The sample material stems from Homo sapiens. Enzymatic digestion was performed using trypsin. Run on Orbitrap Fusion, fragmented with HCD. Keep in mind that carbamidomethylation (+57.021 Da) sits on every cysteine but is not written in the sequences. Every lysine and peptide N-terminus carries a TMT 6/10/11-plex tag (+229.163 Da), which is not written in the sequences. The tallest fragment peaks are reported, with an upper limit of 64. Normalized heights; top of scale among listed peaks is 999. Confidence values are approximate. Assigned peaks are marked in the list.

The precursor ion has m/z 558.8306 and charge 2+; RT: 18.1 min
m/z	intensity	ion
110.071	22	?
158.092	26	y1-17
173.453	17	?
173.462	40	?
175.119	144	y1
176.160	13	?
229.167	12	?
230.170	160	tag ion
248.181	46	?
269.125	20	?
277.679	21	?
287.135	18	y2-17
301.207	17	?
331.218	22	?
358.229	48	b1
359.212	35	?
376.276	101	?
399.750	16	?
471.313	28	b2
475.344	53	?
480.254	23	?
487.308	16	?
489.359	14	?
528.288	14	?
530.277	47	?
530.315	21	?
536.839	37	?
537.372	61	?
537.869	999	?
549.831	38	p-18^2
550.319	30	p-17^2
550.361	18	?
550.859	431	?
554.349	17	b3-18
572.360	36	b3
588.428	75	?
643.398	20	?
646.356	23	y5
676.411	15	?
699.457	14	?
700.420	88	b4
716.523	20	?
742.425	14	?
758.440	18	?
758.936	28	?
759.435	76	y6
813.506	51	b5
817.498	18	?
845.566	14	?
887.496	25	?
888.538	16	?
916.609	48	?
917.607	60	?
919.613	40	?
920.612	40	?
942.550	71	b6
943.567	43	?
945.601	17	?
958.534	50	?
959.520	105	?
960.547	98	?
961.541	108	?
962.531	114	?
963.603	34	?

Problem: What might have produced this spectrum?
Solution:
1) QLTQLER [very strong]

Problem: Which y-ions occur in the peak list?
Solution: y1, y5 and y6.